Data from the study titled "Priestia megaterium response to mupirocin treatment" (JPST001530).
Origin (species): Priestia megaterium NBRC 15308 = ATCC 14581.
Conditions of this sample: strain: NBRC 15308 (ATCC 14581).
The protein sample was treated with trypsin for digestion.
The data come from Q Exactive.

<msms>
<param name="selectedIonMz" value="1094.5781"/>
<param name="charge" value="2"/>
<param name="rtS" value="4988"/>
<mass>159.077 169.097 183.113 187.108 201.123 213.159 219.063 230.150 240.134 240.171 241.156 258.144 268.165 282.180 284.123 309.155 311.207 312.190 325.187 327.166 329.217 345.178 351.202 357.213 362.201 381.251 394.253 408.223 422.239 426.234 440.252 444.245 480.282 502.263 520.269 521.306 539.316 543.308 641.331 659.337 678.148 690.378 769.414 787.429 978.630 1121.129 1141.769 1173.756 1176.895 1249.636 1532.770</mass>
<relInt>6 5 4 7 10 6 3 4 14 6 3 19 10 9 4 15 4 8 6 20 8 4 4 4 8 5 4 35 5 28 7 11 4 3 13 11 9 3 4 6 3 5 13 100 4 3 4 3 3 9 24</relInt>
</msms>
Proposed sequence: VTGVSVIPADGYLEPGISASQK
Confidence: confident, 99%
Chemical formula: C97H158N24O33
Monoisotopic mass: 2187.1423 Da
Precursor error: -0.3 ppm
Intensity explained: 66%
Bond coverage: 11 of 21
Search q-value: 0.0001
Protein match: Inosine-uridine preferring nucleoside hydrolase family protein (BG04_2833, A0A0B6ALJ9)
Residues: 30-51
Protein's organism: Priestia megaterium
Neutral mass: 2187.142 Da
Order not fixed by the main ion series: V1-T2, P8-D10, G11-E14, G16-I17, S18-A19, S20-K22
Matched peaks:
- internal TG, 159.077
- internal PA, 169.097
- b(2)-H2O, 183.113
- internal VS, 187.108
- b(2), 201.123
- internal VI, 213.159
- a(3), 230.150
- b(3)-H2O, 240.134
- b(3), 258.144
- internal PGI, 268.165
- internal IPA, 282.180
- internal PAD, 284.123
- a(4), 329.217
- y(3)-NH3, 345.178
- b(4), 357.213
- y(3), 362.201
- internal VIPA, 381.251
- b(5)-H2O, 426.234
- b(5), 444.245
- y(5)-H2O, 502.263
- y(5), 520.269
- b(6), 543.308
- y(7), 690.378
- y(8)-H2O, 769.414
- y(8), 787.429
- y(12), 1249.636
- y(15), 1532.770